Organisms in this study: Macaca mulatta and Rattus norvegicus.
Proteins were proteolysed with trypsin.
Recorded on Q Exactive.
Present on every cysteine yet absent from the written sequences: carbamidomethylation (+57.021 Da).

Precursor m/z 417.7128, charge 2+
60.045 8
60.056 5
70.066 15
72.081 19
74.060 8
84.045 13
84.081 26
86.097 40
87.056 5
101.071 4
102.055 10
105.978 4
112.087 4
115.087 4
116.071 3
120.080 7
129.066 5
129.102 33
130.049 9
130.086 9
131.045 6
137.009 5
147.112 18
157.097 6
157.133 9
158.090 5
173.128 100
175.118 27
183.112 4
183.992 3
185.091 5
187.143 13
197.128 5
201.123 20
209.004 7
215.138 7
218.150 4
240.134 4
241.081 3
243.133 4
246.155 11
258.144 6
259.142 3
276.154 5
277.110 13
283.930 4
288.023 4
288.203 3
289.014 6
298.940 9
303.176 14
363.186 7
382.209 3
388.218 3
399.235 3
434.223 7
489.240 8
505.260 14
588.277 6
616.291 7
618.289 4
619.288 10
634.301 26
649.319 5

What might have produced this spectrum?
SLEAASEK (near certain, 99%)

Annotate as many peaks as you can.
60.045 [a1] | 84.045 [imm. E-H2O] | 84.081 [imm. K-NH3] | 86.097 [imm. L/I] | 102.055 [imm. E] | 129.102 [y1-H2O] | 130.086 [y1-NH3] | 147.112 [y1] | 173.128 [a2] | 183.112 [b2-H2O] | 201.123 [b2] | 215.138 [internal-LE-CO] | 243.133 [internal-LE] | 258.144 [y2-H2O] | 276.154 [y2] | 363.186 [y3] | 434.223 [y4] | 505.260 [y5] | 616.291 [y6-H2O] | 634.301 [y6]

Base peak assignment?
Peak m/z 173.128 -> a2: the first 2 residues (SL), charge 1+, minus CO.

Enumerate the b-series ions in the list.
b2.